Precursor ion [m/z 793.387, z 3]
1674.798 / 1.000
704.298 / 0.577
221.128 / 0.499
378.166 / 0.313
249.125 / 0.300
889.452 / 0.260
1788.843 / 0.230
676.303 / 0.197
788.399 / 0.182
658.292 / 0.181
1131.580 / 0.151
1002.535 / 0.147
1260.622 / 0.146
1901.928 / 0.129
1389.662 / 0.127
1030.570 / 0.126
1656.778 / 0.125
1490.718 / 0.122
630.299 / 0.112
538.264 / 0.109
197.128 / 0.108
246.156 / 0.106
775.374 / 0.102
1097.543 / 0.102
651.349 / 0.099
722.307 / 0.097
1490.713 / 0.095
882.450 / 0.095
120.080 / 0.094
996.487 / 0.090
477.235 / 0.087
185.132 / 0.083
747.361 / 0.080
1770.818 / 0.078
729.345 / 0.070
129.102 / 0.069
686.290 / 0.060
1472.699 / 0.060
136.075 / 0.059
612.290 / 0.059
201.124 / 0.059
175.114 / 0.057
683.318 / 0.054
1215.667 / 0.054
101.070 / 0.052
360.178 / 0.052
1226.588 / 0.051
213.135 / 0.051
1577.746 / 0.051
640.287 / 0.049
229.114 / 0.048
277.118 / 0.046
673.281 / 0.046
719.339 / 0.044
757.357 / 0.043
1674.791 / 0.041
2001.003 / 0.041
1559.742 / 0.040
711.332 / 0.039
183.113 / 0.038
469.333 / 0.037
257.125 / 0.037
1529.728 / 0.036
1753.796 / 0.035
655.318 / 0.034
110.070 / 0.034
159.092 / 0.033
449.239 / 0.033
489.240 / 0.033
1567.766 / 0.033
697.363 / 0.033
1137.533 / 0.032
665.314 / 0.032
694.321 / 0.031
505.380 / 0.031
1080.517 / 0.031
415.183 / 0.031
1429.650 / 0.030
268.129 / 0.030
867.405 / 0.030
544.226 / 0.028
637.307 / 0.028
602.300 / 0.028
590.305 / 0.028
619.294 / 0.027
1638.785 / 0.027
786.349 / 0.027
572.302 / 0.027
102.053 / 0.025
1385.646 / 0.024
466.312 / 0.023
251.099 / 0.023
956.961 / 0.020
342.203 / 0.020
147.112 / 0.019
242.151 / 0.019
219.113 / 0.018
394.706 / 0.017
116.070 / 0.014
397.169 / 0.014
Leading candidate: TFEVLNPSTEEEITHIYEAR (0.99)
Elemental formula: C105H160N26O37; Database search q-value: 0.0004; Measured neutral mass: 2377.139 Da; Residues the ladder does not order: T1-F2, Y17-E18, A19-R20
Assigned peaks: immonium H 110.070, immonium F 120.080, immonium Y 136.075, a2 221.128, y2 246.156, b2 249.125, internal-FE 277.118, internal-EVL 342.203, b3 378.166, y6²⁺ 394.706, internal-PSTE 415.183, a4 449.239, b4 477.235, y4 538.264, internal-PSTEE 544.226, b5-H2O 572.302, y5 651.349, y6 788.399, y7 889.452, y8 1002.535, y9 1131.580, y10 1260.622, y11 1389.662, y12 1490.713, y13-H2O 1559.742, y13 1577.746, y14-H2O 1656.778, y14 1674.798, y15-H2O 1770.818, y15 1788.843, y16 1901.928, y17 2001.003

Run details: The peptides come from proteins digested with trypsin.